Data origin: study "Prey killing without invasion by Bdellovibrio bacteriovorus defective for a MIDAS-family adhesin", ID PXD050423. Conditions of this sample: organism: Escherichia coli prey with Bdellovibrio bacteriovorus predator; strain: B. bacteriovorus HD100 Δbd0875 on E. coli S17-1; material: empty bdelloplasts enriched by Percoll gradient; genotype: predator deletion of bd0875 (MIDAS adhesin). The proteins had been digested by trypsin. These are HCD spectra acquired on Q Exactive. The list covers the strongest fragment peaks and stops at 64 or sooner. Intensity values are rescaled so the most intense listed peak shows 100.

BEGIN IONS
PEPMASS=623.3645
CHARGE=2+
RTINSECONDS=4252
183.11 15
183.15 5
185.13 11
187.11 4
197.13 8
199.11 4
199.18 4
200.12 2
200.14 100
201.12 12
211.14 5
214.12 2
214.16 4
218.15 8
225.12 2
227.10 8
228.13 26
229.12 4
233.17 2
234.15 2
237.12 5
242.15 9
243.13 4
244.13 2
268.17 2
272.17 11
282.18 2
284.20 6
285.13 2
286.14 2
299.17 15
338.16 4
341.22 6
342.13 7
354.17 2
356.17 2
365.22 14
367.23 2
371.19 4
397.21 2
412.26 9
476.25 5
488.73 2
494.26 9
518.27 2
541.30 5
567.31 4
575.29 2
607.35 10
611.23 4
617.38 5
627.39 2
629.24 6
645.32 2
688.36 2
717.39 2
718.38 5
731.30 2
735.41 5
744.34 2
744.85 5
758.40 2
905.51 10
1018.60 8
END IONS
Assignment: NIIGIQIEFAK (high, 99%)
Calculated mass: 1244.7129 Da
Mass error: +1.3 ppm
Intensity explained: 63%
Cleavages seen: 7 of 10
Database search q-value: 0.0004
Neutral mass: 1244.714 Da
Specificity: one end was not made by the enzyme
Order not fixed by the main ion series: N1-I2, G4-I5, A10-K11
Fragment ions: a(2) at 200.14, y(2)-17 at 201.12, int IQ-28 at 214.16, y(2) at 218.15, int IE-18 at 225.12, b(2) at 228.13, int IQ at 242.15, int IE at 243.13, int IIG at 284.20, int GIQ at 299.17, b(3) at 341.22, y(3) at 365.22, int QIE at 371.19, int IGIQ at 412.26, y(4)-18 at 476.25, y(4) at 494.26, int QIEF at 518.27, y(5) at 607.35, y(6)-18 at 717.39, y(6)-17 at 718.38, y(6) at 735.41, y(8) at 905.51, y(9) at 1018.60